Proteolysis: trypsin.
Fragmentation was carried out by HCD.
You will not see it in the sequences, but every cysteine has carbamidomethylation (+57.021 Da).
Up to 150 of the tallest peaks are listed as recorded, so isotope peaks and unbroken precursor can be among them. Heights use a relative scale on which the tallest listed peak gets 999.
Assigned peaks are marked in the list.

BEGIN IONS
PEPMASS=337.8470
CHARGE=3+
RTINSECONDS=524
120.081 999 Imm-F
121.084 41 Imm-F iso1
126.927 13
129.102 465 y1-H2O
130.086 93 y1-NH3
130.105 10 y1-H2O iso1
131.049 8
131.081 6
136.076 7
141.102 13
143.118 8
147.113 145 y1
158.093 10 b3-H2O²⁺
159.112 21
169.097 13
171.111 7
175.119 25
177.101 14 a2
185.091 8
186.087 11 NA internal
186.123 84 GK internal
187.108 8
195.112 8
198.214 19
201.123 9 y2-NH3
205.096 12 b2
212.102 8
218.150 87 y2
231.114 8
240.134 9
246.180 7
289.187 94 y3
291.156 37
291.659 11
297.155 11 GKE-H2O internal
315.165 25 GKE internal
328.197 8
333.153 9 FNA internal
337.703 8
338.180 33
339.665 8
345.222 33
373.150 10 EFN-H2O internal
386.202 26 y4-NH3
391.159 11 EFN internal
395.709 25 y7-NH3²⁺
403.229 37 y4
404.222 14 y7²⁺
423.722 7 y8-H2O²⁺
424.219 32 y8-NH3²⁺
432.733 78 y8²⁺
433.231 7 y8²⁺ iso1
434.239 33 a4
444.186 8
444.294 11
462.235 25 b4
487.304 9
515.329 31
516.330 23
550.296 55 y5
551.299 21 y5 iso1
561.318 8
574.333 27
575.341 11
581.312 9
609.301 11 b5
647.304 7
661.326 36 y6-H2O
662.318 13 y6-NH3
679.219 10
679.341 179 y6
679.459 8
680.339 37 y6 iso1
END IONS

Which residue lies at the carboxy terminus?
Lysine [K].

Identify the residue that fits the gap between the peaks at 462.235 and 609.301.
The residue mass of phenylalanine (F) is 147.068, which matches the gap of 147.066.

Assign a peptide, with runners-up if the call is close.
FGKEFNAAK
Confidence in the match: near certain

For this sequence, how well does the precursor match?
m/z (calc) = 337.8468; error = +0.6 ppm.

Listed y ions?
y1, y2, y3, y4, y5, y6, y7 and y8.

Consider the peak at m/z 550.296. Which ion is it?
The ion y5 accounts for m/z 550.296: the last 5 residues (FNAAK), charge 1+.

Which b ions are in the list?
b2, b4 and b5.